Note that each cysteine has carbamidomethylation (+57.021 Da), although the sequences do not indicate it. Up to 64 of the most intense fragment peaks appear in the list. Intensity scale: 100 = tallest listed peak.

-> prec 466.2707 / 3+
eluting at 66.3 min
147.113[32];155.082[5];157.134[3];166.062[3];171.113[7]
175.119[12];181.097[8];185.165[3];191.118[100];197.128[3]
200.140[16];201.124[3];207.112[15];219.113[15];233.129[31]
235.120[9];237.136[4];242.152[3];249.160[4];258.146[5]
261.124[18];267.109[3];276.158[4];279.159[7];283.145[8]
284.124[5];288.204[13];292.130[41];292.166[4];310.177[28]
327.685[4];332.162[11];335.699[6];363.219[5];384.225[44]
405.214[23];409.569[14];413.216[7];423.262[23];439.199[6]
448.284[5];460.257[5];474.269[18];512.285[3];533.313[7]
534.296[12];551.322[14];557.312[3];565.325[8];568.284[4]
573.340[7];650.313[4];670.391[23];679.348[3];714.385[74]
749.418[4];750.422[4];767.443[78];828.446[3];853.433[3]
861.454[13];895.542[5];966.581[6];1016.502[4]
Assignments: 175.119: y1 | 288.204: y2 | 474.269: y4 | 573.340: y5 | 670.391: y6 | 335.699: y6++ | 767.443: y7 | 384.225: y7++ | 895.542: y8 | 966.581: y9 | 565.325: y10++ | 409.569: y11+++ | 171.113: b2 | 750.422: y7-NH3 | 413.216: b4-H2O | 332.162: internal PYA | 460.257: internal PYAK | 557.312: internal PYAKP
Match: GIPYAKPPVGELR
Match probability: 99%
PTMs: none
Mass error: +2.0 ppm
Share of listed intensity explained: 31%
Backbone bonds with an ion: 10 of 12
From protein: Carboxylic ester hydrolase (A0A8R2AXK6)
Species: Bombyx mori
Neutral mass: 1395.790 Da
Residues whose order the peaks leave open: G1-I2, G10-E11

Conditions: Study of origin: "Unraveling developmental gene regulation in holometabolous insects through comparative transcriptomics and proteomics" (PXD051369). The sample material stems from Bombyx mori. Conditions of this sample: material: whole animal; time: pupa, day 3 post-pupation; stage: pupa. The proteins had been digested by trypsin. Instrument used: Orbitrap Exploris 480. Fragmentation used: HCD.